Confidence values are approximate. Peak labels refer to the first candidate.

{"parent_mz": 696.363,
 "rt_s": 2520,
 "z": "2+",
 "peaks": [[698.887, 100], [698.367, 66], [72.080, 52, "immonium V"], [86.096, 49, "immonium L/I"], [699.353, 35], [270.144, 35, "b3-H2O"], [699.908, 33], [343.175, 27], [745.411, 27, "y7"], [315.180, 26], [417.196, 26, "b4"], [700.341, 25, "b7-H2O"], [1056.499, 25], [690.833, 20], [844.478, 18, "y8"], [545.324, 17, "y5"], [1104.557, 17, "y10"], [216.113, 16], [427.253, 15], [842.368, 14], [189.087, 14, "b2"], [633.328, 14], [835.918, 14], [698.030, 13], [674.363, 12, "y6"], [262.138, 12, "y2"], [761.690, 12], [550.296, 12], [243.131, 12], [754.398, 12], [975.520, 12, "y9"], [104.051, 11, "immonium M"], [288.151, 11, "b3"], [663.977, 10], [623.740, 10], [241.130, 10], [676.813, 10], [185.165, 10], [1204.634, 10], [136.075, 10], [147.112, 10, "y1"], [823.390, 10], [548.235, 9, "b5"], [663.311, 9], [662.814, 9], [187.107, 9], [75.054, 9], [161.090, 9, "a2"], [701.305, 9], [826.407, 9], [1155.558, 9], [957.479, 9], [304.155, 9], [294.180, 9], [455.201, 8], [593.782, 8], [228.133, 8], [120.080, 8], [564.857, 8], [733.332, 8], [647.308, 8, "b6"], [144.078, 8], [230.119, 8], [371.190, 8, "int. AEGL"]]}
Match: TSVEMVAEGLIDK 90%
Molecular formula: C59H102N14O22S | Monoisotopic mass: 1390.7014 Da | Intensity explained: 35% | Bond coverage: 9 of 12 | Measured neutral mass: 1390.711 Da

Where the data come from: Taxon: Methylotuvimicrobium alcaliphilum 20Z. Cleavage enzyme: trypsin. Instrument: 6550 iFunnel Q-TOF LC/MS.